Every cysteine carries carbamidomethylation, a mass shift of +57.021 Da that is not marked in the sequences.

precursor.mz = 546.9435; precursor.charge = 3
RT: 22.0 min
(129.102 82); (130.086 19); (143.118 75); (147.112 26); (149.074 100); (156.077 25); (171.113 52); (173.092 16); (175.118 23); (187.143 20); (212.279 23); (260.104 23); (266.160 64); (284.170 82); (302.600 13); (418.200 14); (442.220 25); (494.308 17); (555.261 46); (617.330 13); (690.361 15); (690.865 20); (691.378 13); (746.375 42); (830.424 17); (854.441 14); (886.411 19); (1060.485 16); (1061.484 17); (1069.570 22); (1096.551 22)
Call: MQNTQRPSAMPIHK
ID confidence: highly likely, 90%
Elemental formula: C68H115N23O20S2
Precursor error: -2.6 ppm
Source protein: 2-isopropylmalate synthase (leuA, A0AAJ5VDW3)
Residues: 1-14
Peaks accounted for: y_1-H2O 129.102, y_1-NH3 130.086, y_1 147.112, b_2 260.104, y_2-H2O 266.160, y_2 284.170, y_4 494.308, y_12 2+ 690.361, y_12 2+ 13C 690.865

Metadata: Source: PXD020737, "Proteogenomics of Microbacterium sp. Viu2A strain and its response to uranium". Species: Microbacterium sp. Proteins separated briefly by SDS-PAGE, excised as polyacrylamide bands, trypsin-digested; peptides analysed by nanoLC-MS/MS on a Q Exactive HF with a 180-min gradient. Recorded for this sample: strain: Viu2A. Protease used: trypsin. Acquired on Q Exactive HF.